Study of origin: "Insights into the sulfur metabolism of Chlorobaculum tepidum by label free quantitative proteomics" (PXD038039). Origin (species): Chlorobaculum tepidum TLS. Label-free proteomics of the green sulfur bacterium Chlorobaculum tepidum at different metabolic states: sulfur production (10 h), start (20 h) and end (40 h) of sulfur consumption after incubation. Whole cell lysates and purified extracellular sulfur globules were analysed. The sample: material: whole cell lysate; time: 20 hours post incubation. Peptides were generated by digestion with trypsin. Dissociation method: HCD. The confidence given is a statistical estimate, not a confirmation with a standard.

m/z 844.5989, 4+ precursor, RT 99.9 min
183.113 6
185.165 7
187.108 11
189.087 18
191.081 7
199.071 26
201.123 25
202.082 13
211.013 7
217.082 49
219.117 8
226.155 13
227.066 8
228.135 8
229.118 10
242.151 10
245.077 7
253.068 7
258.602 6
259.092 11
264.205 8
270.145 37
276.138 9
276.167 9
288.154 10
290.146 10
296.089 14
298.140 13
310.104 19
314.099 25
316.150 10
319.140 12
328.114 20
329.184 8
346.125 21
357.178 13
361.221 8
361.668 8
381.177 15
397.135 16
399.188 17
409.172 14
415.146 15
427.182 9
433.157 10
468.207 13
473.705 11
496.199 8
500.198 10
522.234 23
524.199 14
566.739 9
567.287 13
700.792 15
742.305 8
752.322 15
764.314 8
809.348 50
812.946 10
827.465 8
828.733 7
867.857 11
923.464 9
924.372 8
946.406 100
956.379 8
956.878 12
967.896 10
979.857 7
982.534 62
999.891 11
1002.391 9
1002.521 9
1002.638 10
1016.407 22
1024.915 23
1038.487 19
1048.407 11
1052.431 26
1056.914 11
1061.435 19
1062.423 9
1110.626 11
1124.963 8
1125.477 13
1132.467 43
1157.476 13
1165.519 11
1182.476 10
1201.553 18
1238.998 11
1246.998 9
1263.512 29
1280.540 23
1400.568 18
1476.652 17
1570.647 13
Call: SSLSEESVEDSINSNYSM[Oxidation]HMADHGTETMDR [fairly high, 90%]
Mods: oxidation on M18
Molecular formula: C133H207N39O58S3
Backbone bonds with an ion: 13 of 29
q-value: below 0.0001
Protein match: DnaK suppressor protein, putative (CT0312, Q8KFL4)
Position in protein: 57-86
Order not fixed by the main ion series: S1-L3, S4-I12, N15-M18, T25-E26, T27-M28, D29-R30
Assignments:
946.406 y8
809.348 y7
1132.467 y10
270.145 b3-18
1263.512 y11
522.234 y4
1024.915 y18-64^2
346.125 internal-SEE
328.114 internal-SEE-18
1061.435 y9
1400.568 y12
700.792 y12^2
752.322 y6
357.178 b4-18
298.140 internal-ESV-18
1570.647 y14-64
956.878 y16^2+i
999.891 y17^2
1056.914 y18^2
473.705 y8^2
433.157 internal-SEES
316.150 internal-ESV
290.146 y2
967.896 y17-64^2
288.154 b3
566.739 y10^2
956.379 y16^2
924.372 y16-64^2